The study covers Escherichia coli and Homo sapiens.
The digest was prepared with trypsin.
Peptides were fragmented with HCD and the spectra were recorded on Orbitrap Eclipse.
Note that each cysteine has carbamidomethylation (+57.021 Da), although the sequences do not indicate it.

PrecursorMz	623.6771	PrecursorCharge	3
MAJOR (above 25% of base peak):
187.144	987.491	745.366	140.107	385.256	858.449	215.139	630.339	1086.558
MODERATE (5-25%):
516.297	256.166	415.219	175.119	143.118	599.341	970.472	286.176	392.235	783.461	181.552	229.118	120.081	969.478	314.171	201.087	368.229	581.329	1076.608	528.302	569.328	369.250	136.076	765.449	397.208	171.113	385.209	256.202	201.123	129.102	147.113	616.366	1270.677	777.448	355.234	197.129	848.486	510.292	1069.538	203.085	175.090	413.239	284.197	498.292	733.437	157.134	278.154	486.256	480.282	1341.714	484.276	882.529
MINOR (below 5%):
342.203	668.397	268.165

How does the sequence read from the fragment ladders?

A precursor at m/z 623.6771 with charge 3+ means a neutral mass of 1868.009 Da.

y ladder as read from the C-terminus, with water plus a proton (19.018) as the base:
y1 175.119: +156.101 = R
y3 385.256: +210.137 = perhaps L/I + P (order unknown)
y4 516.297: +131.041 = M
y5 630.339: +114.042 = N
y6 745.366: +115.027 = D
y7 858.449: +113.083 = L/I
y8 987.491: +129.042 = E
y9 1086.558: +99.067 = V
y ion 1270.677: +184.119 = perhaps A + L/I (order unknown)
y ion 1341.714: +71.037 = A
The gap from the last y ion to the whole peptide (MH+) is 527.30, which corresponds to unidentified residues

Start at 1.007 (a proton) and follow the b series from the N-terminus:
b2 215.139: +214.132 = perhaps L/I + T (order unknown)
b3 286.176: +71.037 = A
b4 415.219: +129.043 = E
b5 528.302: +113.083 = L/I
b6 599.341: +71.039 = A
b ion 783.461: +184.120 = perhaps A + L/I (order unknown)
b ion 882.529: +99.068 = V

Result: [214.132 Da]AELA[184.120 Da]VELDNM[210.137 Da]R, incomplete where a mass is shown. Mass does not tell L from I, so L stands for either.

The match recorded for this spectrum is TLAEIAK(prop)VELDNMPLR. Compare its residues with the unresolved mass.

214.132 Da is TL, whose residues add up to 214.132.
184.120 Da is K(prop), whose residues add up to 184.121.
210.137 Da is PL, whose residues add up to 210.137.
Its calculated mass is 1868.008 Da, and the precursor gives 1868.009.

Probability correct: 90%
Explained peaks: 187.144 = a2 | 987.491 = y8 | 745.366 = y6 | 385.256 = y3 | 858.449 = y7 | 215.139 = b2 | 630.339 = y5 | 1086.558 = y9 | 516.297 = y4 | 256.166 = int AK(prop) | 415.219 = b4 | 175.119 = y1 | 599.341 = b6 | 970.472 = y8-NH3 | 286.176 = b3 | 392.235 = b7++ | 783.461 = b7 | 229.118 = int VE | 969.478 = y8-H2O | 314.171 = int LAE | 201.087 = int AE | 368.229 = y3-NH3 | 581.329 = b6-H2O | 528.302 = b5 | 369.250 = int IAK(prop) | 765.449 = b7-H2O | 397.208 = b4-H2O | 385.209 = int AEIA | 256.202 = int K(prop)V-CO | 201.123 = int VE-CO | 1270.677 = y10 | 355.234 = int AK(prop)V | 197.129 = b2-H2O | 510.292 = b5-H2O | 1069.538 = y9-NH3 | 413.239 = int K(prop)VE | 284.197 = int K(prop)V | 498.292 = int EIAK(prop) | 1341.714 = y11 | 484.276 = int AK(prop)VE | 882.529 = b8 | 342.203 = int VEL | 268.165 = b3-H2O